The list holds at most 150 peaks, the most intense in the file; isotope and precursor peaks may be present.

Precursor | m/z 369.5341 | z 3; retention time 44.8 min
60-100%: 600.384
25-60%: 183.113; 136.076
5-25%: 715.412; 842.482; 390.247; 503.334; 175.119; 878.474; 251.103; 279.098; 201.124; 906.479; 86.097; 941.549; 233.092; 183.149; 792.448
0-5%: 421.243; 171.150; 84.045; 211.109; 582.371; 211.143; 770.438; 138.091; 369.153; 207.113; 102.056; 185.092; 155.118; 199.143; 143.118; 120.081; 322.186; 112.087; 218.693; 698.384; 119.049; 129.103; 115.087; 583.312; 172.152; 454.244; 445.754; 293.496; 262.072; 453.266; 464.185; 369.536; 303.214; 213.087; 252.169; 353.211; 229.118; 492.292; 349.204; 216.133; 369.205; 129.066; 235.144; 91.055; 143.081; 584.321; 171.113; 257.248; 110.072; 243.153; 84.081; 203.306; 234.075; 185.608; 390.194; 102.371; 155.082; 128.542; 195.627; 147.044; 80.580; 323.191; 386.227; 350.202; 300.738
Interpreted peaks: [(84.045, "imm E-H2O"), (84.081, "imm K-NH3"), (86.097, "imm L/I"), (102.056, "a(1)"), (112.087, "imm R-NH3"), (136.076, "imm Y"), (175.119, "y(1)"), (183.149, "int. PL-CO"), (185.092, "int. DP-CO"), (195.627, "y(3)²⁺"), (201.124, "a(2)"), (211.109, "b(2)-H2O"), (211.143, "int. PL"), (213.087, "int. DP"), (216.133, "int. SK"), (229.118, "b(2)"), (251.103, "int. YD-CO"), (252.169, "y(4)²⁺"), (279.098, "int. YD"), (293.496, "y(7)³⁺"), (303.214, "y(2)"), (349.204, "y(6)-H2O²⁺"), (369.536, "precursor³⁺"), (390.247, "y(3)"), (503.334, "y(4)"), (582.371, "y(5)-H2O"), (600.384, "y(5)"), (698.384, "y(6)-NH3"), (715.412, "y(6)"), (878.474, "y(7)")]
Peptide call: EVYDPLSKR (99%)
Mods: none
Monoisotopic mass: 1105.5768 Da
Explained intensity: 69%
Bonds covered: 7 of 8
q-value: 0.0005
Taxon: Homo sapiens

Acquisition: Taxonomy: Homo sapiens. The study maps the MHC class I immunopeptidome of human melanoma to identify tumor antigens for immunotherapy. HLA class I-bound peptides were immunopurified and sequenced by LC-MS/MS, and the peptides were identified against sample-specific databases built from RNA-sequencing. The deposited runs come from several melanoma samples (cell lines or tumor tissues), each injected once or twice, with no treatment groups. Sample conditions: extract: MHC class I immunoprecipitated peptides. The peptides were measured without protease digestion. Which instrument? orbitrap.